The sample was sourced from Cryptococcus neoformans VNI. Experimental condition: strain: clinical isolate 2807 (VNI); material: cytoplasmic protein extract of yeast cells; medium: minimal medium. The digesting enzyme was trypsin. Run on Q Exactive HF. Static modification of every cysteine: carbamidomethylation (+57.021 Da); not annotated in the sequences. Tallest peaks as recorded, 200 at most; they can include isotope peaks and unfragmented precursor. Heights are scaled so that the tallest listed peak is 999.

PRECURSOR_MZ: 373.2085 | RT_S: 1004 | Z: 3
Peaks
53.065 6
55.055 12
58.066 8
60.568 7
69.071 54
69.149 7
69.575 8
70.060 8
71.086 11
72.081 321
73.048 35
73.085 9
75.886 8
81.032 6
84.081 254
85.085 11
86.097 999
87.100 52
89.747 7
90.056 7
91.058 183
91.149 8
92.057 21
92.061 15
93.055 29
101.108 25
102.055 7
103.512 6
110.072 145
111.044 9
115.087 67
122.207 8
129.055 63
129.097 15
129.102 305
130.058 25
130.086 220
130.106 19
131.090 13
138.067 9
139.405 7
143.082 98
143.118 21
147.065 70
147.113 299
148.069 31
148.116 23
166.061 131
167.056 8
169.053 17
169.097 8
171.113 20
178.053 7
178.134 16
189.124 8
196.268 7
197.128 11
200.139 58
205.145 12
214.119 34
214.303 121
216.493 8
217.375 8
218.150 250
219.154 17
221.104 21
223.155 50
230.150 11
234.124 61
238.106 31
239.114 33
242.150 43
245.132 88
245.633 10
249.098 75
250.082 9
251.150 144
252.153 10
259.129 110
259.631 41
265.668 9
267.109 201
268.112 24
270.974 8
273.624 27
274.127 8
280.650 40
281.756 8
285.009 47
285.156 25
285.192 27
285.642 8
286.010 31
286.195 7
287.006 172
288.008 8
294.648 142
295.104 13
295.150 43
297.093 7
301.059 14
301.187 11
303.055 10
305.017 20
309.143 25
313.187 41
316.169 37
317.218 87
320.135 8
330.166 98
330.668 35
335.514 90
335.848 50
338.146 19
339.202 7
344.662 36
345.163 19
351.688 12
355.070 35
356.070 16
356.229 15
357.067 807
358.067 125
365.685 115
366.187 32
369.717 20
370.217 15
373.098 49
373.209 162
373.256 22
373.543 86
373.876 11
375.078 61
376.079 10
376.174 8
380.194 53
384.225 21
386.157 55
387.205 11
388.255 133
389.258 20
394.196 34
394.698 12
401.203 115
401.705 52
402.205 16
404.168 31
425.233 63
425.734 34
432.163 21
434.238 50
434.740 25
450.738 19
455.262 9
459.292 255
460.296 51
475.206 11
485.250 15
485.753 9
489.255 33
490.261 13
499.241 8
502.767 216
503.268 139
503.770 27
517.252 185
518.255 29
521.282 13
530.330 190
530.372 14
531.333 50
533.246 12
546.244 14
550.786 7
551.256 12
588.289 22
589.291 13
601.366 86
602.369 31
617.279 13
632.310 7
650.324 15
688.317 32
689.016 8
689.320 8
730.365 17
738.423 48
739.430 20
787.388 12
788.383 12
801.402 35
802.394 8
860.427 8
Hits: {"IHEHAAAAVAK": "confident"}
PTMs: none; Molecular formula: C49H80N16O14; Monoisotopic mass: 1116.6040 Da; Share of listed intensity explained: 69%; Backbone bonds with an ion: 10 of 10; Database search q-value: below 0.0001; Species: Cryptococcus neoformans; Residues the ladder does not order: none
Peak annotations:
72.08  immonium V
73.09  immonium V iso1
84.08  immonium K-17
85.09  immonium K-17 iso1
86.10  immonium L/I
87.10  immonium L/I iso1
101.11  immonium K
102.06  immonium E
110.07  immonium H
115.09  int AA-28
129.10  y1-18
130.09  y1-17
130.11  y1-18 iso1
131.09  y1-17 iso1
143.08  int AA
143.12  int AV-28
147.11  y1
148.12  y1 iso1
171.11  int AV
200.14  y2-18
214.12  int AAA
218.15  y2
219.15  y2 iso1
223.16  a2
230.15  y5^2+
239.11  int HE-28
242.15  int AAV
249.10  int HE-18
251.15  b2
252.15  b2 iso1
259.13  b4^2+
259.63  b4^2+ iso1
265.67  y6^2+
267.11  int HE
268.11  int HE iso1
285.16  int AAAA
285.64  b5-18^2+
294.65  b5^2+
295.15  b5^2+ iso1
301.19  y7^2+
313.19  int AAAV
317.22  y3
320.14  int EHA-18
330.17  b6^2+
330.67  b6^2+ iso1
335.51  y10^3+
335.85  y10^3+ iso1
338.15  int EHA
365.69  b7^2+
366.19  b7^2+ iso1
369.72  y8^2+
370.22  y8^2+ iso1
373.21  p^3+
373.54  p^3+ iso1
373.88  p^3+ iso2
380.19  b3
386.16  int HEH-18
388.26  y4
389.26  y4 iso1
401.20  b8^2+
401.71  b8^2+ iso1
402.21  b8^2+ iso2
404.17  int HEH
425.23  y9-18^2+
425.73  y9-18^2+ iso1
434.24  y9^2+
434.74  y9^2+ iso1
450.74  b9^2+
459.29  y5
460.30  y5 iso1
475.21  int HEHA
489.26  a4
490.26  a4 iso1
499.24  b4-18
502.77  y10^2+
503.27  y10^2+ iso1
503.77  y10^2+ iso2
517.25  b4
518.26  b4 iso1
530.33  y6
531.33  y6 iso1
588.29  b5
589.29  b5 iso1
601.37  y7
602.37  y7 iso1
730.37  b7
738.42  y8
739.43  y8 iso1
801.40  b8